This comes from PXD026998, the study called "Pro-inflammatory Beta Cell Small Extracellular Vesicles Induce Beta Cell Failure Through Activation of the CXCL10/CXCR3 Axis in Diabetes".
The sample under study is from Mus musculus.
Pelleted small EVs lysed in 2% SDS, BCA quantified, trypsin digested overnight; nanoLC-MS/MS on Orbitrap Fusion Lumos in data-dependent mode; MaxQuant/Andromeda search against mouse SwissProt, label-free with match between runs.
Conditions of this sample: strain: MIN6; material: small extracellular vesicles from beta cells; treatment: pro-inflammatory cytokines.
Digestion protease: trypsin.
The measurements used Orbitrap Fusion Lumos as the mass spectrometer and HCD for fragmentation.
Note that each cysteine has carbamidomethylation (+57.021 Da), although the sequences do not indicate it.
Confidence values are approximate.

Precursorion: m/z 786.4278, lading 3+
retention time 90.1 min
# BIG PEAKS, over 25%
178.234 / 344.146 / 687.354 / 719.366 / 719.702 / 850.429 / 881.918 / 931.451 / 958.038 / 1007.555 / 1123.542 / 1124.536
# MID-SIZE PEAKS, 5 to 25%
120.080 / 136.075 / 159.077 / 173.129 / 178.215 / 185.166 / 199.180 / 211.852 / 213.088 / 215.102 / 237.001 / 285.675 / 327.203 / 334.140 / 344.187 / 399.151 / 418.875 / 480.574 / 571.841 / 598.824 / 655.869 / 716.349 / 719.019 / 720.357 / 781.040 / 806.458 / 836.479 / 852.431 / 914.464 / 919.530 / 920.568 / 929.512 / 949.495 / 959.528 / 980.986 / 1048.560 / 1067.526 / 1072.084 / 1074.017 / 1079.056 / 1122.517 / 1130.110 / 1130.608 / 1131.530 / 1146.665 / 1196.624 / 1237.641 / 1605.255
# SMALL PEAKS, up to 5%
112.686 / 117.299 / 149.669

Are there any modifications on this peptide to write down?
Nope.

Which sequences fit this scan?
{"VDEVGGEALGRLLVVYPWTQR": "99%"}

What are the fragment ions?
mz,ion
687.354,y5
344.187,y5 2+
850.429,y6
949.495,y7
1048.560,y8
836.479,y14 2+
929.512,y16 2+
958.038,y17 2+
1007.555,y18 2+
1072.084,y19 2+
215.102,b2
344.146,b3
1196.624,b12
598.824,b12 2+
136.075,Y immonium

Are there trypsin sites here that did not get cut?
1 missed: after R11.

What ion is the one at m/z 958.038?
The signal at m/z 958.038 is annotated y17 2+: the last 17 residues (GGEALGRLLVVYPWTQR), charge 2+.

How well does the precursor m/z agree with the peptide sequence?
Against the calculated m/z of 786.4253, the error is +3.2 ppm.

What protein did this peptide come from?
Hemoglobin fetal subunit beta (P02081, Bos taurus), residues 19 to 39 (other genes whose proteins hold it: 1).